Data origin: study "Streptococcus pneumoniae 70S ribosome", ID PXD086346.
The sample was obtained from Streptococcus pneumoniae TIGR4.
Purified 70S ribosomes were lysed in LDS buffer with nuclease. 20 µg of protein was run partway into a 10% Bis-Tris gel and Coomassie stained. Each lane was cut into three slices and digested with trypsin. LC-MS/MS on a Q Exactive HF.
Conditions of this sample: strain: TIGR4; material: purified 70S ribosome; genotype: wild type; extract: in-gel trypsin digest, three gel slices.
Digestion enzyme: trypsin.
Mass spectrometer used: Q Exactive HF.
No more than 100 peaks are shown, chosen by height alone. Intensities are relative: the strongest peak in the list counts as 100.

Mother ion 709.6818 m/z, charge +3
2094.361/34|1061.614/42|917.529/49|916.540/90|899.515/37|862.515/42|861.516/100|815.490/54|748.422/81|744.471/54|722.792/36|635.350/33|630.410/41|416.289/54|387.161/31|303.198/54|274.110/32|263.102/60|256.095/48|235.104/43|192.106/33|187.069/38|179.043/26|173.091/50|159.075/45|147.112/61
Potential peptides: {"ATFDFSESYYTANTILGVK": 0.90}
PTMs: none; Formula: C98H143N21O32; Explained intensity: 50%; Protein match: Amino acid ABC transporter, amino acid-binding protein/permease protein (SP_1241, A0A0H2UQ91); Organism: Streptococcus pneumoniae; Neutral mass: 2126.024 Da
Labelled peaks: 147.112 [y1]; 173.091 [b2]; 235.104 [internal-FS]; 263.102 [internal-FD]; 303.198 [y3]; 416.289 [y4]; 630.410 [y6]; 744.471 [y7]; 815.490 [y8]; 899.515 [y9-NH3]; 916.540 [y9]; 1061.614 [y10-H2O]